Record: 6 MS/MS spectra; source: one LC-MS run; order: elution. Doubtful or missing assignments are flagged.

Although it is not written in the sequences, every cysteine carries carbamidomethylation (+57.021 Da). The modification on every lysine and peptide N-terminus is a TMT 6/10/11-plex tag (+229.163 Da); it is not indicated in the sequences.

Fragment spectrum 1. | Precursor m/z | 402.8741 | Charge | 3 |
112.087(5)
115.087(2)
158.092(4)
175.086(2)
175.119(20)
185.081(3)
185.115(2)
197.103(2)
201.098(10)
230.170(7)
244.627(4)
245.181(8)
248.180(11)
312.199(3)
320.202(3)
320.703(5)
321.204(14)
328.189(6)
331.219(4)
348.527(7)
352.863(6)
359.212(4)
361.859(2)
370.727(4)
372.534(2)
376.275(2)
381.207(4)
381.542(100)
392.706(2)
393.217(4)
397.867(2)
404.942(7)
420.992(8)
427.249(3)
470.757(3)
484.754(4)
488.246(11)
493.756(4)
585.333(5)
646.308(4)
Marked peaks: 112.087 [imm R-NH3] | 158.092 [y1-NH3] | 175.119 [y1] | 230.170 [whole tag] | 244.627 [y4 2+] | 331.219 [a1] | 359.212 [b1] | 381.542 [precursor-CH4SO 3+] | 488.246 [y4]
First choice: EM[+15.9949]GRPSER
Probability correct: 90%
Modified residues: oxidation on M2 | Matched intensity: 52% | Stretches of unproven order: M2-R4, P5-E7

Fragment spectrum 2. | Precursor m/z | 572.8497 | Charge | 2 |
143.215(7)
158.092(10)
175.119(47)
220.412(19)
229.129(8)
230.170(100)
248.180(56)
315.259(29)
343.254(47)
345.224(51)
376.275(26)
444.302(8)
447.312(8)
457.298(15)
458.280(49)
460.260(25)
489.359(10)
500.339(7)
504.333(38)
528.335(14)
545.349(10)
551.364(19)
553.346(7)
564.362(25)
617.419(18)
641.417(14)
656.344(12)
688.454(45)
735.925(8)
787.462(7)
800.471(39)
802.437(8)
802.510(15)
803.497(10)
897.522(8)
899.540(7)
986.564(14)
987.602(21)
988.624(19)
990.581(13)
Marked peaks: 158.092 [y1-NH3] | 175.119 [y1] | 229.129 [y2-NH3] | 230.170 [whole tag] | 315.259 [a1] | 343.254 [b1] | 345.224 [y3] | 444.302 [b2] | 800.471 [b5] | 802.437 [y7] | 899.540 [b6]
First choice: LTIQDVAR
Probability correct: 99%
Modified residues: only the fixed ones | Matched intensity: 40% | Stretches of unproven order: I3-D5
Apparently also in the isolation window: LNALGAK, charge 2, m/z 572.88; its peaks: 376.275 [y1] | 447.312 [y2] | 457.298 [b2] | 504.333 [y3] | 528.335 [b3] | 617.419 [y4] | 641.417 [b4] | 688.454 [y5]

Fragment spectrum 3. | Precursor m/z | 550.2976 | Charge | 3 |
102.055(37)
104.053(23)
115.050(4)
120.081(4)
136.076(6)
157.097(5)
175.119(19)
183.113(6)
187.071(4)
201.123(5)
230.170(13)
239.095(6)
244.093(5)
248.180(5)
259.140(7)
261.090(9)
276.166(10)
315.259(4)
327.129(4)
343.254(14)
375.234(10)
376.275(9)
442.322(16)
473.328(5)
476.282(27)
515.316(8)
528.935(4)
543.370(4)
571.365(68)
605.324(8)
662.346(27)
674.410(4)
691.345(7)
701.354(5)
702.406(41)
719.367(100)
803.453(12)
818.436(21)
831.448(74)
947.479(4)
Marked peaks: 102.055 [imm E] | 104.053 [imm M] | 115.050 [internal GG] | 157.097 [internal VG] | 175.119 [y1] | 183.113 [internal TV-H2O] | 187.071 [internal GE] | 201.123 [internal TV] | 230.170 [whole tag] | 244.093 [internal GGE] | 259.140 [y2-NH3] | 261.090 [internal EM] | 276.166 [y2] | 315.259 [a1] | 343.254 [b1] | 375.234 [y3] | 442.322 [b2] | 476.282 [y4] | 543.370 [a3] | 571.365 [b3] | 605.324 [y5] | 662.346 [y6] | 674.410 [a4] | 701.354 [y7-H2O] | 702.406 [b4] | 719.367 [y7] | 803.453 [a5] | 818.436 [y8] | 831.448 [b5] | 947.479 [y9]
First choice: LVEMEVGGETVTR
Probability correct: 99%
Modified residues: only the fixed ones | Matched intensity: 91% | Stretches of unproven order: none

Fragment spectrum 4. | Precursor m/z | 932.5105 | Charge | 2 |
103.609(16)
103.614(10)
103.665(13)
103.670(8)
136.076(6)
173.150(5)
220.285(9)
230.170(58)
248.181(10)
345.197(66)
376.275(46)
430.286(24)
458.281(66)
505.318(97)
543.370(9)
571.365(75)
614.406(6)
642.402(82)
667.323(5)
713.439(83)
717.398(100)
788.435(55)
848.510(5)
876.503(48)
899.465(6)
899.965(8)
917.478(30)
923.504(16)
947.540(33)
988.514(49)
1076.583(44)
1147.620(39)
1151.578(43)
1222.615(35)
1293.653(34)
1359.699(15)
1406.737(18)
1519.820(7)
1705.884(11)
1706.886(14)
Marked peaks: 136.076 [imm Y] | 230.170 [whole tag] | 345.197 [b1] | 376.275 [y1] | 430.286 [a2] | 458.281 [b2] | 505.318 [y2] | 543.370 [a3] | 571.365 [b3] | 614.406 [a4] | 642.402 [b4] | 713.439 [b5] | 717.398 [y4] | 788.435 [y5] | 848.510 [a6] | 876.503 [b6] | 899.465 [y6-H2O] | 917.478 [y6] | 923.504 [precursor-H2O 2+] | 947.540 [b7] | 988.514 [y7] | 1076.583 [b8] | 1147.620 [b9] | 1151.578 [y8] | 1222.615 [y9] | 1293.653 [y10] | 1359.699 [b11] | 1406.737 [y11] | 1519.820 [y12]
First choice: DILAAYAEAPDEK
Probability correct: 99%
Modified residues: only the fixed ones | Matched intensity: 92% | Stretches of unproven order: P10-D11

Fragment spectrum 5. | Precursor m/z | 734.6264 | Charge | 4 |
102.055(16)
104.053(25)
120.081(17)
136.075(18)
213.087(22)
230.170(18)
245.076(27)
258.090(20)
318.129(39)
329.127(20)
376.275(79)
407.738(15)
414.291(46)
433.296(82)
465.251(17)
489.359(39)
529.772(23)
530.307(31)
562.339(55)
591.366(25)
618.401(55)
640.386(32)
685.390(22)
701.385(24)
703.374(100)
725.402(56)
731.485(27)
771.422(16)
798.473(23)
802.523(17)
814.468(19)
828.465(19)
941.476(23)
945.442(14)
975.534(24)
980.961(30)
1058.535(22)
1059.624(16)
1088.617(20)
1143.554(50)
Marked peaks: 102.055 [imm E] | 120.081 [imm F] | 230.170 [whole tag] | 376.275 [y1] | 591.366 [y4] | 945.442 [b15 2+] | 980.961 [b16 2+]
First choice: WASCNIFSTQDHAAAAIAEAGSAK
Probability correct: 60%
Apparently also in the isolation window: AM[+15.9949]GPVIDEMASEYEGK, charge 3, m/z 734.37; its peaks: 433.296 [y2] | 562.339 [y3] | 701.385 [b5] | 725.402 [y4] | 814.468 [b6] | 941.476 [y6] | 1058.535 [b8] | 1143.554 [y8]

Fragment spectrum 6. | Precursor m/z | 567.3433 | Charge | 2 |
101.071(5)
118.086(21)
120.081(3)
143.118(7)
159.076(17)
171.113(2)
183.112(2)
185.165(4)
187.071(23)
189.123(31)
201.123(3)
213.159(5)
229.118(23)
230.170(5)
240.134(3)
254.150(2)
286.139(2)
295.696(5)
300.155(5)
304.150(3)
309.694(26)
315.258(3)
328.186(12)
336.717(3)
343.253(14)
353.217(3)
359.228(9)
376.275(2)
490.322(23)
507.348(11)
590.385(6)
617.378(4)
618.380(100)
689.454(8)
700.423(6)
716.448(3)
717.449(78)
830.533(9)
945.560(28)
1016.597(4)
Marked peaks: 101.071 [imm Q] | 118.086 [y1] | 120.081 [imm F] | 159.076 [internal DA-CO] | 171.113 [y2-H2O] | 185.165 [internal VL-CO] | 187.071 [internal DA] | 189.123 [y2] | 201.123 [internal LD-CO] | 213.159 [internal VL] | 229.118 [internal LD] | 230.170 [whole tag] | 286.139 [y3-H2O] | 300.155 [internal LDA] | 304.150 [y3] | 315.258 [a1] | 328.186 [internal VLD] | 343.253 [b1] | 490.322 [b2] | 590.385 [a3] | 618.380 [b3] | 689.454 [a4] | 700.423 [b4-NH3] | 717.449 [b4] | 830.533 [b5] | 945.560 [b6] | 1016.597 [b7]
First choice: LFQVLDAV
Probability correct: 99%
Modified residues: only the fixed ones | Matched intensity: 85% | Stretches of unproven order: none

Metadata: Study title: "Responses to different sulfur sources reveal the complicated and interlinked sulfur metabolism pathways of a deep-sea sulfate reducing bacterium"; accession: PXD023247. The analysed material came from Oceanidesulfovibrio marinus. Conditions of this sample: run type: fraction series; strain: CS1; material: cells. The protein sample was treated with trypsin for digestion. Acquired on Q Exactive Plus with HCD.